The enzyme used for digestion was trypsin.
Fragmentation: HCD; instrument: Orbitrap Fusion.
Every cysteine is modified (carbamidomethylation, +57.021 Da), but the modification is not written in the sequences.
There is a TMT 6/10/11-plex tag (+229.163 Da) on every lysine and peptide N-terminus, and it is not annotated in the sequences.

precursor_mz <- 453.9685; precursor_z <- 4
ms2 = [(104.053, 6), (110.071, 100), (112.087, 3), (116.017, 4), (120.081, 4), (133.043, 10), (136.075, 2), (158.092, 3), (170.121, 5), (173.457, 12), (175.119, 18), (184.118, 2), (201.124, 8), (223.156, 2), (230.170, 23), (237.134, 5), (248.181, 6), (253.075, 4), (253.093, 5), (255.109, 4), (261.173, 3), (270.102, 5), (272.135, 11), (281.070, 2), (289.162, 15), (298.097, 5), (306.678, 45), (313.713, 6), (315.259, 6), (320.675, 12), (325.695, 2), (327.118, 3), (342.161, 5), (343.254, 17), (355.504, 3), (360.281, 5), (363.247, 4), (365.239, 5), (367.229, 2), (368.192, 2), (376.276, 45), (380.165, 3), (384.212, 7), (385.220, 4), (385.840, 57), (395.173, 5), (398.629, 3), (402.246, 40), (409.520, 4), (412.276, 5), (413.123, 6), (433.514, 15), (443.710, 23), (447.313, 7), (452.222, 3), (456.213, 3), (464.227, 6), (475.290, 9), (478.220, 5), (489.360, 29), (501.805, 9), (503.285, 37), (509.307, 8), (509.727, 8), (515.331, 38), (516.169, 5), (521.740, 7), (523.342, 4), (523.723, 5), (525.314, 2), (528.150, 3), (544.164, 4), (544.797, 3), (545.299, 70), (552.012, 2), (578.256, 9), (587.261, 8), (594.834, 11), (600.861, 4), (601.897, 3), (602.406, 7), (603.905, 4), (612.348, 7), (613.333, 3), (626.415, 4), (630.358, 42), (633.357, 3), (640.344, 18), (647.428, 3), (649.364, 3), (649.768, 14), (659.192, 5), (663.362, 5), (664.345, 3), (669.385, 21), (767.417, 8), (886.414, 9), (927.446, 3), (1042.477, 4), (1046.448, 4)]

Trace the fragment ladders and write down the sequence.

The precursor at m/z 453.9685 with charge 4+ has a neutral mass of 1811.845 Da.

y ladder as read from the C-terminus, with water plus a proton (19.018) as the base:
y1 175.119: +156.101 = R
y2 289.162: +114.043 = N
y3 402.246: +113.084 = L/I
y4 515.331: +113.085 = L/I
y5 630.358: +115.027 = D
y6 767.417: +137.059 = H
y7 927.446: +160.029 = C(+57.02)
y8 1042.477: +115.031 = D
Remainder from the last y ion to MH+: 770.38 = a gap, not read here

b ladder, starting at 1.007 for a proton, read from the N-terminus:
b1 343.254: +342.247 = L/I with the terminal +229.16
b2 503.285: +160.031 = C(+57.02)
b3 640.344: +137.059 = H
b5 886.414: +246.070 = a mass that would fit D + M
b6 1046.448: +160.034 = C(+57.02)

Given the precursor mass, the b ion at 640.344 and the y ion at 1042.477 break bonds that are 131.04 apart: M

Sequence matched: LCHMDCHDLLNR (theoretical mass 1811.843 Da). The ladders do not distinguish L from I.

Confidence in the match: very strong, 99%
Ion assignments: imm(H) = 110.071; y5-H2O 2+ = 306.678; y5 = 630.358; y3 = 402.246; y4 = 515.331; b2 = 503.285; b5 2+ = 443.710; whole tag = 230.170; b3 = 640.344; y1 = 175.119; b1 = 343.254; b8 3+ = 433.514; y2 = 289.162; b8 2+ = 649.768; b3 2+ = 320.675; y2-NH3 = 272.135; imm(C(cam)) = 133.043; b5 = 886.414; a2 = 475.290; y9-H2O 2+ = 578.256; y6 = 767.417; y9 2+ = 587.261; y6 2+ = 384.212; a3 = 612.348; y8 2+ = 521.740; imm(M) = 104.053; internal DCH = 413.123; a1 = 315.259; y7 2+ = 464.227; internal HD = 253.093; internal CH-CO = 270.102; internal CH = 298.097; b6 2+ = 523.723; b7 3+ = 395.173; y8 = 1042.477; y3-NH3 = 385.220; internal CHMD = 544.164; b6 = 1046.448; y7 = 927.446; imm(R-NH3) = 112.087; internal DCHD = 528.150; y5-NH3 = 613.333; y1-NH3 = 158.092